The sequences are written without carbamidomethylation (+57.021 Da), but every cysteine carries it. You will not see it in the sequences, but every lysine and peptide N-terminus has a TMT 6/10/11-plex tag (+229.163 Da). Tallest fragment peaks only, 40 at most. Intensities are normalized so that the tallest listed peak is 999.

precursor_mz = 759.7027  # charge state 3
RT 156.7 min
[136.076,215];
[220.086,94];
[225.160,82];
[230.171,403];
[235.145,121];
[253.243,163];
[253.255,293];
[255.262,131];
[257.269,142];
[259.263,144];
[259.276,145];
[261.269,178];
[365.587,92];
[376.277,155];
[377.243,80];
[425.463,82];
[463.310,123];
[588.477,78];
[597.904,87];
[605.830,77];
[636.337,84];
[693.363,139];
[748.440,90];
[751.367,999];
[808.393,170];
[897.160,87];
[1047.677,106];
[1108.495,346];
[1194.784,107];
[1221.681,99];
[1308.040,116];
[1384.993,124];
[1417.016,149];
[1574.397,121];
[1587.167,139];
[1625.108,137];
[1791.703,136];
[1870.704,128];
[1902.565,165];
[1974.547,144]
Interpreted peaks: 376.277 -> y1, 463.310 -> y2, 693.363 -> y4, 808.393 -> y5, 377.243 -> b1, 636.337 -> b3, 751.367 -> b4, 1108.495 -> b7, 136.076 -> imm. Y, 230.171 -> whole tag
Sequences that fit:
- FMQDPMEVYVDDDSK 0.90
Elemental formula: C94[13C]8H155N19[15N]2O33S2 | Monoisotopic mass: 2276.0747 Da | Intensity explained: 42% | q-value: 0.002 | Precursor neutral mass: 2276.086 Da | Residues whose order the peaks leave open: M2-Q3, P5-E7, V8-V10

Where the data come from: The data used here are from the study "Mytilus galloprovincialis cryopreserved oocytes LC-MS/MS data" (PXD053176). The biological material was derived from Mytilus galloprovincialis. Sample details: material: oocytes; multiplexed conditions: seawater control, DMSO 1.5 M, ethylene glycol 1.5 M, each cryoprotectant with flash freezing or monitored slow freezing; fraction: 3. The enzyme used for digestion was trypsin. The mass spectrometer was LTQ Orbitrap Elite.